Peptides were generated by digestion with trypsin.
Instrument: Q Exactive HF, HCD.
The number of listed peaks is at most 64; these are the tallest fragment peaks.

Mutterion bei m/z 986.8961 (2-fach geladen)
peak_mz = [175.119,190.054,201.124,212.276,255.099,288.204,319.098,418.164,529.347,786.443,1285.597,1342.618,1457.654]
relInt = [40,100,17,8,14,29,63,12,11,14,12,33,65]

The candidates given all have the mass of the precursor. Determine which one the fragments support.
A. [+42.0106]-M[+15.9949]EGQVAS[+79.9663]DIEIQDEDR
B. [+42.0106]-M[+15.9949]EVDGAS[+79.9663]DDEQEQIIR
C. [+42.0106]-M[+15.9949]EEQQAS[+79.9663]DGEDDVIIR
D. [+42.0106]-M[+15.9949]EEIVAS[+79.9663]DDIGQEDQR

Option B, [+42.0106]-M[+15.9949]EVDGAS[+79.9663]DDEQEQIIR. b and y ions that find a matching peak: 3 for A, 7 for B, 4 for C and 3 for D.

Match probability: 0.99
Peak identities:
ion	m/z
y1	175.12
b1	190.05
b2-CH4SO	255.10
y2	288.20
b2	319.10
b3	418.16
y4	529.35
y6	786.44
y11-H3PO4	1285.60
y12-H3PO4	1342.62
y13-H3PO4	1457.65